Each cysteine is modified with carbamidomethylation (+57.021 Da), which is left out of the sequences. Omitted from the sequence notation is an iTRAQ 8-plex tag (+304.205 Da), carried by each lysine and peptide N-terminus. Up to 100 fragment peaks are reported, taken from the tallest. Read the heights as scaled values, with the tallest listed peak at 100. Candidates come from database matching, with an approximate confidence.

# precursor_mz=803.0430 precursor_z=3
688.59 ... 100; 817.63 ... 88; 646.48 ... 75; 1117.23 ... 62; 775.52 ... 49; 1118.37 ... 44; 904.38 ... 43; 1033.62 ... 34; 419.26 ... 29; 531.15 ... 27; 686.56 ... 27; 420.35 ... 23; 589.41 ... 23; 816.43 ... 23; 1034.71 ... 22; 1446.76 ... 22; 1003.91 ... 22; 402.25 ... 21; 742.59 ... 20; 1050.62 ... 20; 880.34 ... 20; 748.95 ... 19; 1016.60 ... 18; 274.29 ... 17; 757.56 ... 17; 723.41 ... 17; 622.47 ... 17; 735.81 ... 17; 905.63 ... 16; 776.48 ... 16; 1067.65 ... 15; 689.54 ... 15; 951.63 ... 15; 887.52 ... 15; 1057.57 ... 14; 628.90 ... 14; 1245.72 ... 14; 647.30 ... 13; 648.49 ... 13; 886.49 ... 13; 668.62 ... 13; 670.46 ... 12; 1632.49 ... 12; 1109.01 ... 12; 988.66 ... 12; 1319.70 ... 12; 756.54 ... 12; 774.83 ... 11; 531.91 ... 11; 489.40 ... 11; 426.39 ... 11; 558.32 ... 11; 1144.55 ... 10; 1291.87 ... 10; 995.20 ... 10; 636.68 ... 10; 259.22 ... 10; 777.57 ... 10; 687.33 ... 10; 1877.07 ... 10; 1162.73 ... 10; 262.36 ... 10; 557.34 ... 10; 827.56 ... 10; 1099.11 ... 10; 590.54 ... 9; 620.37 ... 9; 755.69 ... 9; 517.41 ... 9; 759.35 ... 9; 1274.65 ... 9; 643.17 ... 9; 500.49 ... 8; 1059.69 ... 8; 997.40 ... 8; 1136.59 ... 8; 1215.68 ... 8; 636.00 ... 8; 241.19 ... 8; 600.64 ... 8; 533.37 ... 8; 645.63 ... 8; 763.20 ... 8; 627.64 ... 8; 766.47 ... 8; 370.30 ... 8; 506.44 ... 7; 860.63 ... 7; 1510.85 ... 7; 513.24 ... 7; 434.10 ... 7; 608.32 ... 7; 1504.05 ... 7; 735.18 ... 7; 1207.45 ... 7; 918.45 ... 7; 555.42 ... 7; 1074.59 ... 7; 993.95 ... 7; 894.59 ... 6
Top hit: NGLVEGNEQEEEEDEQVR
Assignment confidence: 0.99
Mods: only the fixed ones
Mass error: -0.7 ppm
Bond coverage: 14 of 17
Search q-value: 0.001
Source protein: N-alpha-acetyltransferase 30 (Naa30, D3ZWS6)
Position in protein: 179-196
Order taken from the database: G2-L3, G6-N7, E8-Q9
Assignments:
274.29 y2 +VR
402.25 y3 +Q
646.48 y5 +DE
775.52 y6 +E
904.38 y7 +E
1033.62 y8 +E
517.41 y8++
1162.73 y9 +E
860.63 y14++
995.20 y17++ +GLV
419.26 b1 +N
589.41 b3 +GL
688.59 b4 +V
817.63 b5 +E
988.66 b7 +GN
1245.72 b9 +EQ
1877.07 b14
1003.91 b15++ +E
1067.65 b16++ +Q
1117.23 b17++ +V
513.24 y4-H2O
886.49 y7-H2O
887.52 y7-NH3
670.46 b4-H2O
590.54 b3 iso1
647.30 y5 iso1
689.54 b4 iso1
776.48 y6 iso1
1034.71 y8 iso1

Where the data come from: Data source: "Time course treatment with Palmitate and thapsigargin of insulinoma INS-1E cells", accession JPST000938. Sampled organism(s): Rattus rattus. Experimental condition: material: INS-1E insulinoma cells; strain: INS-1E. Proteolytic enzyme: trypsin. The peptide ions were fragmented by CID; the mass spectrometer was LTQ Orbitrap Velos. Fragment masses are of low resolution, good to about 0.5 m/z.